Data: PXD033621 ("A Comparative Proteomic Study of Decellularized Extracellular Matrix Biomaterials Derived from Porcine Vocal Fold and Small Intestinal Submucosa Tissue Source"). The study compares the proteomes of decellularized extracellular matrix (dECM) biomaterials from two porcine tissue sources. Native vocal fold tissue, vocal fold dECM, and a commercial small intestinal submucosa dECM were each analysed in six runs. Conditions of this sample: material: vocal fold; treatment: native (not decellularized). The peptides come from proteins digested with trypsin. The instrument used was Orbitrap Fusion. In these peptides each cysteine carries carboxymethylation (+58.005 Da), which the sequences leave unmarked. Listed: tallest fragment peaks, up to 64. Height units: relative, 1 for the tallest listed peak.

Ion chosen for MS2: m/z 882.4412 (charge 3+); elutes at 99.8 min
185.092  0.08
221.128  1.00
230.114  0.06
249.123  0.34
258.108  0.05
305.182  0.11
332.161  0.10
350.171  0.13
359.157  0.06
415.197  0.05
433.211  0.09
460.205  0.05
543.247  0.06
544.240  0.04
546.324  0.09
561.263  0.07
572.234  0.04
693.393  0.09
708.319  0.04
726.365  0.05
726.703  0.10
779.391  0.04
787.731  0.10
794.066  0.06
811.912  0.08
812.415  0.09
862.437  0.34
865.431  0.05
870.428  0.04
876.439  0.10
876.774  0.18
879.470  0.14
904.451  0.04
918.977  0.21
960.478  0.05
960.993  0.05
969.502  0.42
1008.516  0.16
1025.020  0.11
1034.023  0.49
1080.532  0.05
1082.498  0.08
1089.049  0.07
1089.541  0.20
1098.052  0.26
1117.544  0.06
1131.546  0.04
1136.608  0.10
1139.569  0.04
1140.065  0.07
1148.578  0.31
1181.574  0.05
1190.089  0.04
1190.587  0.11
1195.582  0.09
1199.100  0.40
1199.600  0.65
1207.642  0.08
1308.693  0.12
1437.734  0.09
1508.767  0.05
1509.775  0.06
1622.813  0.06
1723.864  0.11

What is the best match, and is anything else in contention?
  TFTTQETITNAETAKEWFLQSAK [near certain]

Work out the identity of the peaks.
[(305.182, "y3"), (546.324, "y5"), (693.393, "y6"), (879.470, "y7"), (1008.516, "y8"), (1136.608, "y9"), (1207.642, "y10"), (1308.693, "y11"), (1437.734, "y12"), (1508.767, "y13"), (1622.813, "y14"), (811.912, "y14++"), (1723.864, "y15"), (862.437, "y15++"), (918.977, "y16++"), (969.502, "y17++"), (1034.023, "y18++"), (1098.052, "y19++"), (1148.578, "y20++"), (1199.100, "y21++"), (249.123, "b2"), (350.171, "b3"), (708.319, "b6"), (960.993, "y17-NH3++"), (1025.020, "y18-H2O++"), (1089.049, "y19-H2O++"), (1089.541, "y19-NH3++"), (1139.569, "y20-H2O++"), (1140.065, "y20-NH3++"), (1190.089, "y21-H2O++"), (332.161, "b3-H2O"), (433.211, "b4-H2O"), (561.263, "b5-H2O"), (221.128, "a2"), (876.439, "prec-H2O+++"), (230.114, "int TQ"), (258.108, "int QE"), (359.157, "int TQE"), (460.205, "int TTQE"), (812.415, "y14++ iso1"), (876.774, "prec-H2O+++ iso1"), (1190.587, "y21-H2O++ iso1"), (1199.600, "y21++ iso1"), (1509.775, "y13 iso1")]

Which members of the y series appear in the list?
y3, y5, y6, y7, y8, y9, y10, y11, y12, y13, y14, y15, y16, y17, y18, y19, y20 and y21.

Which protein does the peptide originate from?
Glucose-6-phosphate isomerase (GPI, P08059), residues 212 to 234 (other genes whose proteins hold it: 1).

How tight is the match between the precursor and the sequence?
The calculated m/z comes out at 882.4413, for an error of -0.1 ppm.